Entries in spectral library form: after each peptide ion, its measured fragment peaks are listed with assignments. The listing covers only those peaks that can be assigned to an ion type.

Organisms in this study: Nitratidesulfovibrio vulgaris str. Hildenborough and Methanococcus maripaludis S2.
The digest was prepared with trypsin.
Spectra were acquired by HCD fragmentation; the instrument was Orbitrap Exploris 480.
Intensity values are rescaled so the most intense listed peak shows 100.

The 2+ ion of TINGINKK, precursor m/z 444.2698
```
(129.102 17) (y1-H2O),
(130.087 4) (y1-NH3),
(143.118 3) (internal GI-CO),
(147.113 7) (y1),
(171.114 2) (internal GI),
(172.072 2) (internal NG),
(187.144 100) (a2),
(197.130 2) (b2-H2O),
(215.139 16) (b2),
(228.135 1) (internal IN),
(243.145 6) (internal NK),
(275.209 4) (y2),
(285.155 4) (internal ING),
(328.694 1) (y6-NH3 2+),
(329.185 2) (b3),
(337.204 6) (y6 2+),
(372.224 2) (y3-NH3),
(386.203 1) (b4),
(389.251 9) (y3),
(393.745 6) (y7 2+),
(399.201 3) (internal NGIN),
(435.263 3) (p-H2O 2+),
(435.758 2) (p-NH3 2+),
(502.332 3) (y4),
(559.358 15) (y5),
(656.375 17) (y6-NH3),
(673.400 85) (y6),
(786.485 3) (y7)
```
Reliability: secure

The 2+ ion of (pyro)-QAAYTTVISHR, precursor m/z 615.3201
```
(136.076 100) (immonium Y),
(175.120 11) (y1),
(312.181 8) (y2),
(356.710 5) (y6 2+),
(389.186 9) (a4),
(399.212 41) (y3),
(407.232 12) (y7 2+),
(417.178 11) (b4),
(488.768 6) (y8 2+),
(500.218 9) (b5-H2O),
(512.297 47) (y4),
(515.277 6) (y9-H2O 2+),
(518.226 15) (b5),
(601.259 15) (b6-H2O),
(606.315 9) (p-H2O 2+),
(611.365 35) (y5),
(700.330 7) (b7-H2O),
(712.413 63) (y6),
(813.461 60) (y7),
(976.517 8) (y8)
```
Reliability: secure

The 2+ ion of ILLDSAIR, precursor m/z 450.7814
```
(175.120 6) (y1),
(199.181 49) (a2),
(227.176 23) (b2),
(229.119 1) (internal LD),
(271.178 1) (y2-NH3),
(288.204 1) (y2),
(359.243 1) (y3),
(387.189 2) (internal LDSA),
(446.274 29) (y4),
(561.301 37) (y5),
(656.375 2) (y6-H2O),
(657.362 2) (y6-NH3),
(674.385 100) (y6),
(787.470 31) (y7)
```
Reliability: secure

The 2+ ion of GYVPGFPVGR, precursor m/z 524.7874
```
(120.081 8) (immonium F),
(127.087 1) (internal PG-CO),
(136.076 7) (immonium Y),
(155.082 11) (internal PG),
(169.134 3) (internal VP-CO),
(175.120 4) (y1),
(193.098 25) (a2),
(197.130 4) (internal VP),
(221.093 28) (b2),
(288.170 2) (y5 2+),
(302.152 8) (b3-H2O),
(320.162 3) (b3),
(331.214 1) (y3),
(365.207 42) (y7 2+),
(411.239 2) (y4-NH3),
(414.739 2) (y8 2+),
(428.264 28) (y4),
(575.333 8) (y5),
(632.355 21) (y6),
(712.383 2) (y7-NH3),
(729.408 100) (y7),
(828.478 2) (y8)
```
Reliability: secure